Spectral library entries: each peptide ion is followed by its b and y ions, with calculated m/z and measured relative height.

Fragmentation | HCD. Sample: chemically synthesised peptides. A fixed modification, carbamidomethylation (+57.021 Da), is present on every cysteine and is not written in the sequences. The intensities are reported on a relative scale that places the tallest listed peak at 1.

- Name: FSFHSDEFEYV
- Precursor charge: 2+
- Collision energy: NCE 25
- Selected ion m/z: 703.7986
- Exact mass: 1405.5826
m/z         Intensität  Zuordnung
-----------------------------------
118.086     0.110       y1
281.150     0.700       y2
410.192     0.020       y3
425.672     0.010       b7^2
499.206     0.050       b8^2
519.235     0.040       b4
563.727     0.210       b9^2
606.267     0.020       b5
645.259     0.060       b10^2
721.294     0.040       b6
850.337     0.160       b7
997.405     0.200       b8
1126.448    1.000       b9
1289.511    0.110       b10

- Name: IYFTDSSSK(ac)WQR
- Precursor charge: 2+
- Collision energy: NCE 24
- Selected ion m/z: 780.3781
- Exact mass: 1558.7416
m/z         Intensität  Zuordnung
-----------------------------------
175.119     0.130       y1
277.155     0.890       b2
303.178     0.150       y2
424.223     0.230       b3
489.257     0.290       y3
518.246     0.010       y8^2
525.271     0.090       b4
568.770     0.100       y9^2
640.298     0.130       b5
642.304     0.810       y10^2
659.362     0.140       y4
723.836     0.220       y11^2
727.330     0.040       b6
746.394     0.310       y5
814.362     0.010       b7
833.426     0.370       y6
920.458     0.550       y7
1035.485    0.570       y8
1071.499    0.050       b9
1136.533    0.870       y9
1257.579    0.010       b10
1283.601    1.000       y10
1385.637    0.020       b11
1446.665    0.070       y11

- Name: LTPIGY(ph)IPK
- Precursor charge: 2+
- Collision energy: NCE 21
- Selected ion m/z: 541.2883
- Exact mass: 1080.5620
m/z         Intensität  Zuordnung
-----------------------------------
215.139     0.060       b2
434.222     1.000       y7^2
484.746     0.020       y8^2
657.301     0.030       y5
867.438     0.080       y7

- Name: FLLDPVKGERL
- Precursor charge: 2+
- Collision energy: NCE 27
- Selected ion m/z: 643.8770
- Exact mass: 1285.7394
m/z         Intensität  Zuordnung
-----------------------------------
132.102     0.060       y1
261.160     0.630       b2
288.203     0.050       y2
374.244     0.100       b3
399.745     0.380       y7^2
457.259     0.170       y8^2
474.267     0.100       y4
489.271     0.300       b4
513.801     0.510       y9^2
570.343     0.210       y10^2
578.330     0.110       b10^2
602.362     0.110       y5
685.392     0.070       b6
798.483     1.000       y7
913.510     0.450       y8
1026.594    0.400       y9

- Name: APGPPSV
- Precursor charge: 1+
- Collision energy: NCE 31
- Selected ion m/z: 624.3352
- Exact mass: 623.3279
m/z         Intensität  Zuordnung
-----------------------------------
169.097     0.120       b2
205.118     0.020       y2
226.119     0.060       b3
302.171     0.230       y3
323.171     0.190       b4
399.224     1.000       y4
420.224     0.080       b5
456.245     0.270       y5
507.256     0.060       b6
553.298     0.380       y6

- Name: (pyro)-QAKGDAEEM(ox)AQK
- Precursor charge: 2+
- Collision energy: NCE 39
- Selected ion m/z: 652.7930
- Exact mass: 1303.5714
m/z         Intensität  Zuordnung
-----------------------------------
147.113     0.770       y1
183.076     0.200       b2
275.171     0.390       y2
311.171     0.350       b3
346.208     0.570       y3
368.193     0.800       b4
406.675     0.080       b8^2
480.192     0.050       b9^2
483.220     1.000       b5
493.244     0.240       y4
554.257     0.410       b6
561.758     0.150       y10^2
622.286     0.230       y5
683.299     0.430       b7
751.329     0.190       y6
812.342     0.500       b8
822.366     0.280       y7
937.393     0.140       y8
959.378     0.140       b9
994.415     0.400       y9
1030.415    0.070       b10
1158.473    0.030       b11